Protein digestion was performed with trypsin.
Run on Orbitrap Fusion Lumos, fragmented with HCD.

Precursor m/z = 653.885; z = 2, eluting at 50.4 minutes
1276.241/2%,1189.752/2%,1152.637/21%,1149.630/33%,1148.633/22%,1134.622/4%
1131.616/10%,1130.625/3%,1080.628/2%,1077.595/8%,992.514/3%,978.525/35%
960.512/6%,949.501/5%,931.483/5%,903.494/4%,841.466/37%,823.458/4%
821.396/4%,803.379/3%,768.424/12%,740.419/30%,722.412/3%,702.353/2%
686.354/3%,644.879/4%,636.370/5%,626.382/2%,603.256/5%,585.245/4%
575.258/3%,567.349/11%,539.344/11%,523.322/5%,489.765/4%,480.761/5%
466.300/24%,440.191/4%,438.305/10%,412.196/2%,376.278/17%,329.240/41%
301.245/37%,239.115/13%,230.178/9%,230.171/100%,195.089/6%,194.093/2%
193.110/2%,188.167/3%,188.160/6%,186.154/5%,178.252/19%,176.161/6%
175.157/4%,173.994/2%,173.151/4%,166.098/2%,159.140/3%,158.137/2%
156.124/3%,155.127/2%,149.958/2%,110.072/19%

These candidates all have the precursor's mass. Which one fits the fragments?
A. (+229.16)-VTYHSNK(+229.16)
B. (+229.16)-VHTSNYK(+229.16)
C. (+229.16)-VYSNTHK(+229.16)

B, i.e. (+229.16)-VHTSNYK(+229.16). b and y ion matches: 5 for A, 11 for B and 5 for C.

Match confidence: very high, 98%
Annotated peaks: {"whole tag": 230.171, "b1": 329.240, "a1": 301.245, "y5": 841.466, "y6": 978.525, "y4": 740.419, "b2": 466.300, "immonium H": 110.072, "y1": 376.278, "int. HT": 239.115, "b5": 768.424, "y2": 539.344, "b3": 567.349, "a2": 438.305, "y6-H2O": 960.512, "y6-H2O(2+)": 480.761, "b6": 931.483, "b4-H2O": 636.370, "a6": 903.494, "y5-H2O": 823.458, "y6(2+)": 489.765, "int. HTSN": 440.191, "prec-H2O(2+)": 644.879, "y4-H2O": 722.412}